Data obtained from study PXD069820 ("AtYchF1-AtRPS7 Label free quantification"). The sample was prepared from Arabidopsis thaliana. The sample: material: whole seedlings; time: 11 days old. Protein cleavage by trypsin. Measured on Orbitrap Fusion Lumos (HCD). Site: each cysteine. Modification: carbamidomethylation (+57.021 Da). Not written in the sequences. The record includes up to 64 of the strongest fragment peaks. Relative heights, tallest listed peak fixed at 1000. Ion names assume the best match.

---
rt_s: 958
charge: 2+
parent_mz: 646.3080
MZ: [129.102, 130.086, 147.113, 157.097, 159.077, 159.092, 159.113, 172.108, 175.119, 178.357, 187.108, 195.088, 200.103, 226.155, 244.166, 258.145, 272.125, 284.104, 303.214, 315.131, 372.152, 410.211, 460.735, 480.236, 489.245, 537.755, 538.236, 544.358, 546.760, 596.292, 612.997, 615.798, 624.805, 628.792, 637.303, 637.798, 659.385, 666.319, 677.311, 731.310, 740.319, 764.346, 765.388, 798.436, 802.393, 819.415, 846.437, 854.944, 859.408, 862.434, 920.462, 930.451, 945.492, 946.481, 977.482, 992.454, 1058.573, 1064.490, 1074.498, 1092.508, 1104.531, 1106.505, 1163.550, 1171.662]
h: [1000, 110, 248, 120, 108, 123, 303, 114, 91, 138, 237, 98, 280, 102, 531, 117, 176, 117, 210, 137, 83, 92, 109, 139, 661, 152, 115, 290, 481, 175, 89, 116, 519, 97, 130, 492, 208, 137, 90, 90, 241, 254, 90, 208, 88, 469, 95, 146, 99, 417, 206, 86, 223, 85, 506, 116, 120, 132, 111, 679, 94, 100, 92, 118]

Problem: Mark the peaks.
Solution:
* 147.113 = y1
* 303.214 = y2
* 544.358 = y4
* 659.385 = y5
* 819.415 = y6
* 410.211 = y6 2+
* 920.462 = y7
* 460.735 = y7 2+
* 977.482 = y8
* 489.245 = y8 2+
* 1092.508 = y9
* 546.760 = y9 2+
* 596.292 = y10 2+
* 200.103 = b2
* 315.131 = b3
* 372.152 = b4
* 129.102 = y1-H2O
* 130.086 = y1-NH3
* 802.393 = y6-NH3
* 480.236 = y8-H2O 2+
* 1074.498 = y9-H2O
* 537.755 = y9-H2O 2+
* 172.108 = a2
* 637.303 = parent-H2O 2+
* 637.798 = parent-NH3 2+
* 159.077 = int(GT)
* 272.125 = int(VDG)

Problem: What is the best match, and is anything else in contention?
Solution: [Carbamyl]-GVDGTCDQIRK, highly likely, 85%

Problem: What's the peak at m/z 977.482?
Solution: At m/z 977.482: y8, corresponding to the last 8 residues (GTCDQIRK), charge 1+.

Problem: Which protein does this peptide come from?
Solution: Cysteine proteinase RD21A (RD21A, P43297), residues 228 to 238 (shared; other genes: 2).